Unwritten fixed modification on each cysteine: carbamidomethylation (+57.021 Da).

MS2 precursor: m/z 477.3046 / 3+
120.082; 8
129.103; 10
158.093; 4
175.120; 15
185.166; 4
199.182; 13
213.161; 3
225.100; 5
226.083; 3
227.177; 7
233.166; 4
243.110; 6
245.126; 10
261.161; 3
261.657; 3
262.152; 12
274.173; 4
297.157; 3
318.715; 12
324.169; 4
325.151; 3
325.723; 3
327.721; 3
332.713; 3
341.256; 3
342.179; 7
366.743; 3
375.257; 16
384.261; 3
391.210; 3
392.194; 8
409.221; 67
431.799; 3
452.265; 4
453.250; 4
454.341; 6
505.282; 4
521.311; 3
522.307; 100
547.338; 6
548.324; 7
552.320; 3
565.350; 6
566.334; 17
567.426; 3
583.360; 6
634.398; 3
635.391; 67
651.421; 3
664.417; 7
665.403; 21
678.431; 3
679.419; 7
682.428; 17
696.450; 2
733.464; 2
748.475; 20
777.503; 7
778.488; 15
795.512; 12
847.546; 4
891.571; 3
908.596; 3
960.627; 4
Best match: QNVKLVIILFSR, very strong
Modifications: none
Monoisotopic mass: 1428.8817 Da
Share of listed intensity explained: 84%
Bond coverage: 11 of 11
Source protein: Chondroitin sulfate synthase 3 (CHSY3, Q70JA7)
Protein positions: 650-661
Precursor neutral mass: 1428.892 Da
Order taken from the database: none
Annotated peaks:
120.082; 8 imm(F)
129.103; 10 ?
158.093; 4 y(1)-NH3
175.120; 15 y(1)
185.166; 4 internal-LV-CO
199.182; 13 internal-II-CO
213.161; 3 internal-LV
225.100; 5 b(2)-H2O
226.083; 3 b(2)-NH3
227.177; 7 internal-II
233.166; 4 internal-LF-CO
243.110; 6 b(2)
245.126; 10 y(2)-NH3
261.161; 3 internal-LF
261.657; 3 y(4)(2+)
262.152; 12 y(2)
274.173; 4 ?
297.157; 3 ?
318.715; 12 ?
324.169; 4 b(3)-H2O
325.151; 3 b(3)-NH3
325.723; 3 ?
327.721; 3 ?
332.713; 3 b(6)-H2O(2+)
341.256; 3 internal-VKL
342.179; 7 b(3)
366.743; 3 ?
375.257; 16 ?
384.261; 3 ?
391.210; 3 y(3)-H2O
392.194; 8 y(3)-NH3
409.221; 67 y(3)
431.799; 3 ?
452.265; 4 b(4)-H2O
453.250; 4 b(4)-NH3
454.341; 6 internal-KLVI
505.282; 4 y(4)-NH3
521.311; 3 ?
522.307; 100 y(4)
547.338; 6 ?
548.324; 7 ?
552.320; 3 ?
565.350; 6 b(5)-H2O
566.334; 17 b(5)-NH3
567.426; 3 ?
583.360; 6 b(5)
634.398; 3 ?
635.391; 67 y(5)
651.421; 3 y(11)(2+)
664.417; 7 b(6)-H2O
665.403; 21 b(6)-NH3
678.431; 3 ?
679.419; 7 ?
682.428; 17 b(6)
696.450; 2 ?
733.464; 2 ?
748.475; 20 y(6)
777.503; 7 b(7)-H2O
778.488; 15 b(7)-NH3
795.512; 12 b(7)
847.546; 4 y(7)
891.571; 3 b(8)-NH3
908.596; 3 b(8)
960.627; 4 y(8)

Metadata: The sample was obtained from Homo sapiens. The proteins had been digested by trypsin. Fragmentation | HCD.